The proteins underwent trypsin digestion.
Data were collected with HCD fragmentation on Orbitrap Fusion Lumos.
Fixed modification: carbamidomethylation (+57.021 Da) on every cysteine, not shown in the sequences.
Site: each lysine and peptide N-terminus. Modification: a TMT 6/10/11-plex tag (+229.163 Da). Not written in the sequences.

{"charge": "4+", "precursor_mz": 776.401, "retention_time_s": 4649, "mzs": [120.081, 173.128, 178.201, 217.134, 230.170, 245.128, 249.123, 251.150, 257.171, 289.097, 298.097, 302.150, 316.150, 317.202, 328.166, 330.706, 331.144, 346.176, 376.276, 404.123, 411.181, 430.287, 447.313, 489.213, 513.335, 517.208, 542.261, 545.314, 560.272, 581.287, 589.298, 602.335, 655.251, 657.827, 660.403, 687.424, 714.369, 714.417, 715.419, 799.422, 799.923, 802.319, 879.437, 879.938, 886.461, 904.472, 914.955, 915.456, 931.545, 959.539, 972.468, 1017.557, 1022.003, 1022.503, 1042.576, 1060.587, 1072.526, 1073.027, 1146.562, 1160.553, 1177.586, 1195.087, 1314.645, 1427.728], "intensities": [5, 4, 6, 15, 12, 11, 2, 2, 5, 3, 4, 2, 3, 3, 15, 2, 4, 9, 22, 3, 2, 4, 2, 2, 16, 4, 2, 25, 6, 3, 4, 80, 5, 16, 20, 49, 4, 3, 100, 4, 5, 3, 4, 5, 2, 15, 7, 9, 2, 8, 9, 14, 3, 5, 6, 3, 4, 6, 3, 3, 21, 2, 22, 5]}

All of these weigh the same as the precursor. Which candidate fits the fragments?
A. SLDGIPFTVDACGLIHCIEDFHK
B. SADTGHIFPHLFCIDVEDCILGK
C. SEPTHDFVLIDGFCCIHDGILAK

A; SLDGIPFTVDACGLIHCIEDFHK. The matched b and y ions number 26 for A, 2 for B and 4 for C.

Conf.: 99%
Matched peaks:
  120.081 F immonium
  217.134 int PF-28
  230.170 cleaved tag
  245.128 int PF
  249.123 int FT
  251.150 int IH
  257.171 y2(2+)
  289.097 int ACG
  298.097 int HC
  316.150 int TVD
  317.202 b1
  328.166 int PFT-18
  330.706 y3(2+)
  331.144 int CGL
  346.176 int PFT
  376.276 y1
  404.123 int DACG
  411.181 int IHC
  430.287 b2
  513.335 y2
  545.314 b3
  560.272 int PFTVD
  589.298 y7(2+)
  602.335 b4
  657.827 y8(2+)
  660.403 y3
  687.424 a5
  714.369 y9(2+)
  715.419 b5
  799.422 y11(2+)
  799.923 y11(2+) isotope
  879.437 y12(2+)
  879.938 y12(2+) isotope
  886.461 y5-18
  904.472 y5
  914.955 y13(2+)
  915.456 y13(2+) isotope
  931.545 a7
  959.539 b7
  972.468 y14(2+)
  1017.557 y6
  1022.003 y15(2+)
  1022.503 y15(2+) isotope
  1042.576 b8-18
  1060.587 b8
  1072.526 y16(2+)
  1073.027 y16(2+) isotope
  1160.553 y7-17
  1177.586 y7
  1314.645 y8
  1427.728 y9